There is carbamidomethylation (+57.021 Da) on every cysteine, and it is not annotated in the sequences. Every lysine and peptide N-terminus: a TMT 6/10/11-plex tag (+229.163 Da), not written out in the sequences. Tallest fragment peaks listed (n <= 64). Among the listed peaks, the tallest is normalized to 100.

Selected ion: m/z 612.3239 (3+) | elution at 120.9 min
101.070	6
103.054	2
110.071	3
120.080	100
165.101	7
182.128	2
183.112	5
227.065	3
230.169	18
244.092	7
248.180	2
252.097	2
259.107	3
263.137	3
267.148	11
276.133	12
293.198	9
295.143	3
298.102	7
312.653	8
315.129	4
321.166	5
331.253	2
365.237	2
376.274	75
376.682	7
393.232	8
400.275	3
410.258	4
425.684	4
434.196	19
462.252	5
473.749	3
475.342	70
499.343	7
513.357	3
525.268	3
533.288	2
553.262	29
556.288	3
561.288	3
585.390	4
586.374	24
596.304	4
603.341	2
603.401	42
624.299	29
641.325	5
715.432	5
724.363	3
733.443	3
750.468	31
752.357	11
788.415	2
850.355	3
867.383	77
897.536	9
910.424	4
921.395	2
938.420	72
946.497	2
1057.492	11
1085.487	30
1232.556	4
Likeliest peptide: YCAQDAFFQVK, near certain
Modifications: only the fixed ones; Chemical formula: C79[13C]8H129N17[15N]2O22S; Calculated mass: 1833.9489 Da; Precursor mass error: +0.5 ppm; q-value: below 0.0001; Neutral mass: 1833.950 Da; Residues the ladder does not order: none
Fragment matches: 101.070 immonium Q, 120.080 immonium F, 230.169 whole tag, 244.092 int. QD, 267.148 int. FF-28, 276.133 int. FQ, 295.143 int. FF, 315.129 int. AQD, 365.237 a1, 376.274 y1, 393.232 b1, 475.342 y2, 525.268 a2, 553.262 b2, 585.390 y3-18, 586.374 y3-17, 596.304 a3, 603.401 y3, 624.299 b3, 724.363 a4, 733.443 y4-17, 750.468 y4, 752.357 b4, 850.355 b5-17, 867.383 b5, 897.536 y5, 910.424 a6, 921.395 b6-17, 938.420 b6, 1057.492 a7, 1085.487 b7, 1232.556 b8

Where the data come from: Sample organism: Felis catus. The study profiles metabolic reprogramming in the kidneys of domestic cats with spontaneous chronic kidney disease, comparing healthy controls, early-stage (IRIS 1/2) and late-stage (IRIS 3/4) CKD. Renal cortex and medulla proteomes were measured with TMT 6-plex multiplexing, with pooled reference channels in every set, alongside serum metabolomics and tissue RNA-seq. Experimental condition: material: kidney cortex. The proteins had been digested by trypsin. Recorded on Orbitrap Fusion Lumos.